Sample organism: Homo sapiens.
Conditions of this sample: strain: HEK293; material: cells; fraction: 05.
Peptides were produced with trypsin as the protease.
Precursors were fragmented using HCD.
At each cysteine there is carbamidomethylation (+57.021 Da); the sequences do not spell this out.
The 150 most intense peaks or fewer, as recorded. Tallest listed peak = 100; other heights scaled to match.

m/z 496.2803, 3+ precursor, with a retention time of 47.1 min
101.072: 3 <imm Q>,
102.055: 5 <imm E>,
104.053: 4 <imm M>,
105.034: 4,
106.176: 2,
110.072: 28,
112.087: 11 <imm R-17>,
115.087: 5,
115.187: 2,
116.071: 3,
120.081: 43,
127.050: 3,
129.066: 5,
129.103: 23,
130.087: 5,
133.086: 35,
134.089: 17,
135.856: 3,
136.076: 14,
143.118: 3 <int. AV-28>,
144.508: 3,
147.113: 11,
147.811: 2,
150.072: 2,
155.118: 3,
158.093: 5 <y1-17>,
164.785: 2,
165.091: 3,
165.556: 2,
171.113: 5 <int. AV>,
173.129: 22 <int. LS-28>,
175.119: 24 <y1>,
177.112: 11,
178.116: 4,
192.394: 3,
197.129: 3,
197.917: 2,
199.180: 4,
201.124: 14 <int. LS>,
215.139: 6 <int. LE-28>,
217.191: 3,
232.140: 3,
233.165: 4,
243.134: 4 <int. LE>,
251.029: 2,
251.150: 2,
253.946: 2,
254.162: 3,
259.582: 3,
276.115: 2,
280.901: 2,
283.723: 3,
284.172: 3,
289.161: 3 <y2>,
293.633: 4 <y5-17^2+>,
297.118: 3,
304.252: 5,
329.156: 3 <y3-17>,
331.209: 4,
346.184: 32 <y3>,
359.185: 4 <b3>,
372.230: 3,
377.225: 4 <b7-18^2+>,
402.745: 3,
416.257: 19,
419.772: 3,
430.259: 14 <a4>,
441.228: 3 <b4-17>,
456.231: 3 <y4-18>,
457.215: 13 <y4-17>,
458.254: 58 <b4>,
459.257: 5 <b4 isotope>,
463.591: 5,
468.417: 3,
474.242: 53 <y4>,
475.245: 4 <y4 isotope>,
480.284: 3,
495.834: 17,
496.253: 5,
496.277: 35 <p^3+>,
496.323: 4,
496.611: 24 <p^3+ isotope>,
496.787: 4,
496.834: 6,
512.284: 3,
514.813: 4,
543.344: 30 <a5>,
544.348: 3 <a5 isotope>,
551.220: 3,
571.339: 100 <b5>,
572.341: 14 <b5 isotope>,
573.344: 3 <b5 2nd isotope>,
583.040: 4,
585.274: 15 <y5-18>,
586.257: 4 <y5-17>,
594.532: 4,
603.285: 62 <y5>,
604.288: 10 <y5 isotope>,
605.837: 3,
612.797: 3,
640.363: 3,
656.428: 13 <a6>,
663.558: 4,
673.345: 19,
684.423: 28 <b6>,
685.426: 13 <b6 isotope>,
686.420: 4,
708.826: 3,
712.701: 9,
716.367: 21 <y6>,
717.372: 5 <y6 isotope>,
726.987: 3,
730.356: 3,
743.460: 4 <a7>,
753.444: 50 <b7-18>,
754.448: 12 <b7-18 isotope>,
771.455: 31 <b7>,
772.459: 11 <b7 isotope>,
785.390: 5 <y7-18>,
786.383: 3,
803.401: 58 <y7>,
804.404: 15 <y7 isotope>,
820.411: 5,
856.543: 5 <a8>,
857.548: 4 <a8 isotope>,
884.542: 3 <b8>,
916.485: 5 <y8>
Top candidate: RMAVILSLEQGNR [confident]
Molecular formula: C62H111N21O19S; Calculated mass: 1485.8086 Da; Error: +7.0 ppm; Source protein: TP53-binding protein 1 (TP53BP1, Q12888); Protein positions: 1583-1595; Measured neutral mass: 1485.819 Da